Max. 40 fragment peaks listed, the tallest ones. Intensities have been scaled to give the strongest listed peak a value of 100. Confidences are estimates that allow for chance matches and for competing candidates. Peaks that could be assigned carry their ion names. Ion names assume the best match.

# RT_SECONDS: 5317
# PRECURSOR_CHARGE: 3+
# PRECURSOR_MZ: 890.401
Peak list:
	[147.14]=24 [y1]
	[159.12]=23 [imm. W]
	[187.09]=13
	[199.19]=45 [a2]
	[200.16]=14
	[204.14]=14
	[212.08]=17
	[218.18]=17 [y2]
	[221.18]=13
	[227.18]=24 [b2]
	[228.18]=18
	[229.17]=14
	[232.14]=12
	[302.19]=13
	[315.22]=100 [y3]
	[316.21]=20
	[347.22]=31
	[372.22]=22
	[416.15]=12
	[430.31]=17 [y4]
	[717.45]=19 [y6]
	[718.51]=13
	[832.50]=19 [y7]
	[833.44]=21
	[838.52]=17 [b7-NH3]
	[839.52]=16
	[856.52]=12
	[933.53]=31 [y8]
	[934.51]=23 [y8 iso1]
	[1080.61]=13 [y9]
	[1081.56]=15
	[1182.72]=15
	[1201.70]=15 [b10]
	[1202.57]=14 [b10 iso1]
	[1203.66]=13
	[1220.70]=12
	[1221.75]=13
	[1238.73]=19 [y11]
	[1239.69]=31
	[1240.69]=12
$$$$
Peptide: LLNNWDVC(cam)ADMVGTFTDTE(cam)DPAK
Confidence: 0.65
Could also be: LLNNWDVC(cam)ADMVGTFTD(cam)TEDPAK (prob. 0.05)
Measured neutral mass: 2668.181 Da

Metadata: The protein sample was treated with trypsin for digestion. Fragmented using HCD. Fragments were measured at unit resolution, so match them within 0.5 m/z.